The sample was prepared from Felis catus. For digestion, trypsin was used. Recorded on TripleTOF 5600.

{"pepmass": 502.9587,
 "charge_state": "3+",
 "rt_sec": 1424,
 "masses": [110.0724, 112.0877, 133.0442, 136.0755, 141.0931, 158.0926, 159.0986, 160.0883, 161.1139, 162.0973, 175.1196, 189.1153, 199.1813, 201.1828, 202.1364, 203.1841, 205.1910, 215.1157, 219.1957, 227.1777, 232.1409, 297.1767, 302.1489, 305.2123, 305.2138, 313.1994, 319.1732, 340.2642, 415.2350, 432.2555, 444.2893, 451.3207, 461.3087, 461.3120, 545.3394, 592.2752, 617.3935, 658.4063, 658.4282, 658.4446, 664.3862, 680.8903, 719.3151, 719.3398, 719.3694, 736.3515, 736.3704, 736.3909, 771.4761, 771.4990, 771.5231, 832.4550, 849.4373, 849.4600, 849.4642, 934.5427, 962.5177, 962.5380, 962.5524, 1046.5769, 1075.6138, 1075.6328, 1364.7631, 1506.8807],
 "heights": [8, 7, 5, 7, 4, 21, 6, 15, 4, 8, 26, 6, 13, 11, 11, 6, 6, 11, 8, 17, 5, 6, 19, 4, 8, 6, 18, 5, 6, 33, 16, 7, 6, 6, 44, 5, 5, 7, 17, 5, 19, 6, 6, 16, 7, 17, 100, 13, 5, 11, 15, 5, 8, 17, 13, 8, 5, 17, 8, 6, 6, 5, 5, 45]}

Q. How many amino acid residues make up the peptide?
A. A total of 10 residues.

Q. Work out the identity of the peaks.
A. y1 at 175.1196, y2 at 232.1409, y3 at 319.1732, y3^2+ at 160.0883, y4 at 432.2555, y5 at 545.3394, y6 at 658.4282, y7 at 771.4990, y9 at 1046.5769, b1 at 461.3120, b3 at 736.3704, b4 at 849.4600, b5 at 962.5380, b6 at 1075.6328, y1-17 at 158.0926, y2-17 at 215.1157, y3-17 at 302.1489, y4-17 at 415.2350, b3-17 at 719.3398, a5 at 934.5427, precursor at 1506.8807, internal II-28 at 199.1813, internal II at 227.1777, imm(R-17) at 112.0877, imm(C(cam)) at 133.0442, tag ion at 305.2123

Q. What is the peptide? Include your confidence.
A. [iTRAQ8plex]-RC[Carbamidomethyl]DIIIISGR, probability 99%

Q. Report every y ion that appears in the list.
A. y1, y2, y3, y4, y5, y6, y7 and y9.

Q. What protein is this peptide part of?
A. Vigilin (HDLBP, A0ABI7XHM9), residues 947 to 956.

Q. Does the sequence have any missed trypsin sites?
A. Uncut after R1; total 1.